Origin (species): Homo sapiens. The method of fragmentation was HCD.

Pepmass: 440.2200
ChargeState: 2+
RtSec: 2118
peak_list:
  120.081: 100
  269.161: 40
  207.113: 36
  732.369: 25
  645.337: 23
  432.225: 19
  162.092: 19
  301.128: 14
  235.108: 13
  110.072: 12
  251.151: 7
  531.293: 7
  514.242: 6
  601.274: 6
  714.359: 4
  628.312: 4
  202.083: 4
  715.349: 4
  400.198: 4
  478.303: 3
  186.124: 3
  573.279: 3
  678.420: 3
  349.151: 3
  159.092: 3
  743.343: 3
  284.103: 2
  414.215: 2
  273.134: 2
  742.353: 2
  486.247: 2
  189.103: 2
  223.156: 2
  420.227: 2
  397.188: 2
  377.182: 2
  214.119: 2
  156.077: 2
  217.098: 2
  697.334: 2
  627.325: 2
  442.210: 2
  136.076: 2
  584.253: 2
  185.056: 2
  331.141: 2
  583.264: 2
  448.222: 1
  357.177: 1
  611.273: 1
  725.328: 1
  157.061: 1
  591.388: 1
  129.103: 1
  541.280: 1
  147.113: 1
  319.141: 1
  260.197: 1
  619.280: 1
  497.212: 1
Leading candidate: FSNVYHL, 99%
Formula: C42H58N10O11; Monoisotopic mass: 878.4287 Da; Share of listed intensity explained: 81%; From protein: PITH domain-containing protein 1 (PITHD1, Q9GZP4); Protein positions: 146-152; Species: Homo sapiens; Observed mass: 878.425 Da
Assignments: immonium F at 120.081 | y2 at 269.161 | a2 at 207.113 | y6 at 732.369 | y5 at 645.337 | y3 at 432.225 | int. YH at 301.128 | b2 at 235.108 | immonium H at 110.072 | y2-H2O at 251.151 | y4 at 531.293 | int. NVYH at 514.242 | y6-H2O at 714.359 | y5-NH3 at 628.312 | int. SN at 202.083 | int. VYH at 400.198 | int. NV-CO at 186.124 | b3 at 349.151 | y3-H2O at 414.215 | int. YH-CO at 273.134 | a4 at 420.227 | int. NVY at 377.182 | int. NV at 214.119 | b2-H2O at 217.098 | immonium Y at 136.076 | b3-H2O at 331.141 | b4 at 448.222